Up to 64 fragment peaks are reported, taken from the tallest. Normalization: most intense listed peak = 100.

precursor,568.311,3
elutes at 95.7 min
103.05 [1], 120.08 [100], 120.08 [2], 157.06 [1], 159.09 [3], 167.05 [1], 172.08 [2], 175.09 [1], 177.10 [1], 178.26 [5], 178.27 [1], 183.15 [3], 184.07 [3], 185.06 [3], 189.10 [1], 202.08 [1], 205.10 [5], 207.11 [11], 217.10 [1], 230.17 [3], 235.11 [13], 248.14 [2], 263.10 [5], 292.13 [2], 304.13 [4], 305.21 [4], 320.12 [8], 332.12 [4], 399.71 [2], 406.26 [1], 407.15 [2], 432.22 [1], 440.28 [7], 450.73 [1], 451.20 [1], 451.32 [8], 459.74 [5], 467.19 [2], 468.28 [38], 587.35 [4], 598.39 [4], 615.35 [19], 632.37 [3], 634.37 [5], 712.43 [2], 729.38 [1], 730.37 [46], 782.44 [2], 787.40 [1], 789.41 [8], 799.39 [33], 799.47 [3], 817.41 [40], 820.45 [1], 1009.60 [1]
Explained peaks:
y1 +K[+304.2071]: 451.32
y2 +F: 598.39
y3 +N: 712.43
y4 +S: 799.47
y6 +PI: 1009.60
b2 +DF: 263.10
b4 +FG: 467.19
y4-NH3: 782.44
a2: 235.11
internal FGIN: 432.22
F immonium: 120.08
cleaved tag: 305.21
Ranking:
1) DFFGINPISNFK[+304.2071]	very likely
PTMs: a TMTpro tag on K12; Molecular formula: C75[13C]7H120N16[15N]2O21; Calculated monoisotopic mass: 1701.9051 Da; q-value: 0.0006; Protein match: Sarcalumenin (Srl, Q7TQ48); Stretches of unproven order: D1-F2, F3-G4, I5-N6, P7-I8

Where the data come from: The sample was prepared from Mus musculus. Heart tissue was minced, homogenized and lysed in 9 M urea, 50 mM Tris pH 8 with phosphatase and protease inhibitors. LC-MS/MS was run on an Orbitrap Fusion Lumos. Experimental condition: material: heart. The digestion used trypsin. Instrument: Orbitrap Fusion Lumos (fragmentation by HCD).